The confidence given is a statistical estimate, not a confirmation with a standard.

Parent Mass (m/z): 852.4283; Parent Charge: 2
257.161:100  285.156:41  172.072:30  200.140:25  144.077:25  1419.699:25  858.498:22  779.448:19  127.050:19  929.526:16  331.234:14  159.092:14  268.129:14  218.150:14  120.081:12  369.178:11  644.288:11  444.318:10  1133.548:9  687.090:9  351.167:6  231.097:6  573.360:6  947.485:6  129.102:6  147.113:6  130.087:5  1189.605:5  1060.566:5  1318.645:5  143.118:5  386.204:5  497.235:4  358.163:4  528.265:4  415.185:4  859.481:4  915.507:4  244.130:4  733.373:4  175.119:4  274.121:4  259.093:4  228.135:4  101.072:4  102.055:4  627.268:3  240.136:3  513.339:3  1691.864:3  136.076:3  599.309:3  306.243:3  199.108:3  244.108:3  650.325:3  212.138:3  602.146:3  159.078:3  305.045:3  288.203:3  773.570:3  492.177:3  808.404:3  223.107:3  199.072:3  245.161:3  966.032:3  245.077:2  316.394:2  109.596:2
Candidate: [Carbamidomethyl]-NLTEEMAGLDEIIAK (likely)
Fragment ions: imm. E = 102.055; y1-H2O = 129.102; y1-NH3 = 130.087; a1 = 144.077; y1 = 147.113; b1 = 172.072; y2-H2O = 200.140; y2 = 218.150; int. TE = 231.097; int. DE = 245.077; a2 = 257.161; int. EE = 259.093; b2-NH3 = 268.129; b2 = 285.156; y3 = 331.234; int. LDE = 358.163; b3-NH3 = 369.178; b3 = 386.204; int. GLDE = 415.185; y4 = 444.318; b4-H2O = 497.235; y5 = 573.360; b5-NH3 = 627.268; b5 = 644.288; y8 = 858.498; y9 = 929.526; y10 = 1060.566; y11 = 1189.605; y12 = 1318.645; y13 = 1419.699

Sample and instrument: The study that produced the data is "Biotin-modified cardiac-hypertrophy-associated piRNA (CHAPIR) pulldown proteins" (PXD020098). The sample material stems from Mus musculus. Recorded for this sample: material: cardiomyocytes; treatment: biotinylated CHAPIR piRNA pull-down; time: 48 h after transfection; extract: streptavidin bead pull-down, whole gel lane. Digested with trypsin. Acquired on Q Exactive.